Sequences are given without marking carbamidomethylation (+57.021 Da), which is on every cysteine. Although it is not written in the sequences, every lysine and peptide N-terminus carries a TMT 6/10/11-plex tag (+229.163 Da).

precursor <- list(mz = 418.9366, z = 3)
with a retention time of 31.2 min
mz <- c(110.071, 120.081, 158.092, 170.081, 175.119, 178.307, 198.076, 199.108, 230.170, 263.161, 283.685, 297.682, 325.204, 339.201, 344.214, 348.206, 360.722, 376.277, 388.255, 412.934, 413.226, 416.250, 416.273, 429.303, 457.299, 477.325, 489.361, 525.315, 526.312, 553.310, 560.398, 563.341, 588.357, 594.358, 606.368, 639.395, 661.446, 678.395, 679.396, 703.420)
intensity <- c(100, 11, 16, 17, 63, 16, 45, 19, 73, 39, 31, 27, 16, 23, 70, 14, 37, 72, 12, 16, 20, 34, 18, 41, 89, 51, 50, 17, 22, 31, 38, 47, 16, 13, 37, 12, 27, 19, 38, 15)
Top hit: NIHTALK (confident, 99%)
Modifications: only the fixed ones
Calculated mass: 1253.7862 Da
Bonds covered: 6 of 6
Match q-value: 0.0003
Precursor neutral mass: 1253.788 Da
Peak labels: 110.071 imm H, 230.170 intact tag, 297.682 b3++, 339.201 b4-H2O++, 344.214 b1, 348.206 b4++, 376.277 y1, 412.934 parent-H2O+++, 429.303 a2, 457.299 b2, 489.361 y2, 560.398 y3, 594.358 b3, 661.446 y4

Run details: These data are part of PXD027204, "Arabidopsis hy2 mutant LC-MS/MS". Sample species: Arabidopsis thaliana. The sample: strain: Col-4; material: seedlings; genotype: wild type; medium: half-strength Murashige and Skoog, 1% sucrose, agar; fraction: 5. Digestion was done with trypsin. Fragmentation by HCD; spectra measured on Orbitrap Fusion Lumos.